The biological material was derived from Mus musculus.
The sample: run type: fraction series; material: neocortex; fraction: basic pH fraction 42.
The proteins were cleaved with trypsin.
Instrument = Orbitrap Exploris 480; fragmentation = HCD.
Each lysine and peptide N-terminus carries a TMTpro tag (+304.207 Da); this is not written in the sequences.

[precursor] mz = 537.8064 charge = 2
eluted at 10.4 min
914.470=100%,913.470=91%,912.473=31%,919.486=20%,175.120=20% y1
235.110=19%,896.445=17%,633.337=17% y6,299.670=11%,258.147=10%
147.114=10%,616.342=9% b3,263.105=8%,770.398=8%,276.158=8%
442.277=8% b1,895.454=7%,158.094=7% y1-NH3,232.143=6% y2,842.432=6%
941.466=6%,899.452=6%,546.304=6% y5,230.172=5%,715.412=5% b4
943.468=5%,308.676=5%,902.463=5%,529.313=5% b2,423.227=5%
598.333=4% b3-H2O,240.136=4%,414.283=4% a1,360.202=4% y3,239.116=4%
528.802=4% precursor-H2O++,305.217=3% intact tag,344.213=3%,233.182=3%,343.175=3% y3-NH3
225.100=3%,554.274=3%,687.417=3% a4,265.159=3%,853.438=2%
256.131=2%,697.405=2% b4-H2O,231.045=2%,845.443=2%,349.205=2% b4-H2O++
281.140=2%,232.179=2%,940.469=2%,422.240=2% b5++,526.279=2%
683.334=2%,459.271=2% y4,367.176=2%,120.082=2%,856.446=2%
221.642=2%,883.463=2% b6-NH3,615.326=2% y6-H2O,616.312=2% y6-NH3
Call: HSSVQGR
Confidence: 99%
Modifications: only the fixed ones
Formula: C38[13C]7H76N14[15N]2O14
From protein: Lamin-B2 (Lmnb2, P21619)
Protein positions: 555-561
Taxon: Mus musculus
Precursor neutral mass: 1073.598 Da